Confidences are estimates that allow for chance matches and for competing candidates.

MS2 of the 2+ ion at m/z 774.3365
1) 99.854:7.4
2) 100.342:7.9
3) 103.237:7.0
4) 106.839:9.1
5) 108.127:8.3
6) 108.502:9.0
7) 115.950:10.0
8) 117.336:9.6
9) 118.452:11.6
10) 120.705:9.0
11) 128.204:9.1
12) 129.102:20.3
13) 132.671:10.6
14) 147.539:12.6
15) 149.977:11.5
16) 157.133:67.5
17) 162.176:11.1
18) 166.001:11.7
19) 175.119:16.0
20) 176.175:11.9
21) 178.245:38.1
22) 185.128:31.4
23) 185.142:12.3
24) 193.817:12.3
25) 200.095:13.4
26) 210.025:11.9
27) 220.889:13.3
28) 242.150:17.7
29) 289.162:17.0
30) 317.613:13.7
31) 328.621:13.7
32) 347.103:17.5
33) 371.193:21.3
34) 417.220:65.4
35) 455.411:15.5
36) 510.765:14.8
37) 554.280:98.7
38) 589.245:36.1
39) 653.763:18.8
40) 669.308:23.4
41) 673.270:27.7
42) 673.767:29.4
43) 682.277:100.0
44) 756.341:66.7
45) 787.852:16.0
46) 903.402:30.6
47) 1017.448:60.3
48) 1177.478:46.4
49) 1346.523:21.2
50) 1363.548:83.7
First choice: AIGEC[Carbamidomethyl]NFSDHGANR (0.99)
PTMs: carbamidomethylation on C5; Calculated mass: 1546.6583 Da; Precursor error: +0.1 ppm; Matched intensity: 71%; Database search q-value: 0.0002; Species: Prevotella intermedia; Residues whose order the peaks leave open: A1-I2, G11-A12
Assignments: 157.13 [a2]; 175.12 [y1]; 185.13 [b2]; 242.15 [b3]; 289.16 [y2]; 347.10 [int GEC[Carbamidomethyl]]; 371.19 [b4]; 417.22 [y4]; 554.28 [y5]; 589.25 [y10++]; 653.76 [y11++]; 669.31 [y6]; 673.27 [y12-H2O++]; 673.77 [y12-NH3++]; 682.28 [y12++]; 756.34 [y7]; 903.40 [y8]; 1017.45 [y9]; 1177.48 [y10]; 1346.52 [y12-NH3]; 1363.55 [y12]

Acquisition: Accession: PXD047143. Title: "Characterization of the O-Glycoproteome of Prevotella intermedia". Sample: Prevotella intermedia ATCC 25611 = DSM 20706. Proteins were digested with trypsin. Instrument | Orbitrap Fusion Lumos.